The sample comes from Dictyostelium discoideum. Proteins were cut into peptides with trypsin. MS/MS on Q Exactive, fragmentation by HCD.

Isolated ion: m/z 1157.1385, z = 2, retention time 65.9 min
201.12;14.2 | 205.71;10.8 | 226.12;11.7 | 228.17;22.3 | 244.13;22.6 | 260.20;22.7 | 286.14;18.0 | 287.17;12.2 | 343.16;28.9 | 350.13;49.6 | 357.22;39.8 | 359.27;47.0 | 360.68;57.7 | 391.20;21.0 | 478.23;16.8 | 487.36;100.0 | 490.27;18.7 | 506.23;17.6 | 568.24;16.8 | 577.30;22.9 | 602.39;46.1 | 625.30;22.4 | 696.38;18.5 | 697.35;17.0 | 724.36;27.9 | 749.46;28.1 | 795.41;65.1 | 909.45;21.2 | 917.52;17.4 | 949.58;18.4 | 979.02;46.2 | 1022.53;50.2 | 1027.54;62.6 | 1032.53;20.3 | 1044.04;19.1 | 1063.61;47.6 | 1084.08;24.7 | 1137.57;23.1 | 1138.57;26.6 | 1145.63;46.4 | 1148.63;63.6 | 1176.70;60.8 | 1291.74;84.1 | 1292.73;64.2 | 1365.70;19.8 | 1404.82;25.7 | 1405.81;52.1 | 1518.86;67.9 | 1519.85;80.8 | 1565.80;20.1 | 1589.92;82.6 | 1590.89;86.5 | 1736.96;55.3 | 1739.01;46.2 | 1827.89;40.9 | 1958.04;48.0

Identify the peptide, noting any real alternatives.
VKEGYFANIDINSLFDKVIK [confident]

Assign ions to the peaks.
260.20	y_2
359.27	y_3
487.36	y_4
602.39	y_5
749.46	y_6
949.58	y_8
1063.61	y_9
1176.70	y_10
1291.74	y_11
1404.82	y_12
1518.86	y_13
1589.92	y_14
1736.96	y_15
979.02	y_17^2
228.17	b_2
357.22	b_3
577.30	b_5
724.36	b_6
795.41	b_7
909.45	b_8
1022.53	b_9
1137.57	b_10
1027.54	b_18^2
1084.08	b_19^2
696.38	a_6
1148.63	parent-17^2
201.12	int(SL)
244.13	int(DK)
343.16	int(NID)
350.13	int(EGY)
391.20	int(FDK)
478.23	int(KEGY)
490.27	int(FDKV)
1138.57	b_10 iso1
1519.85	y_13 iso1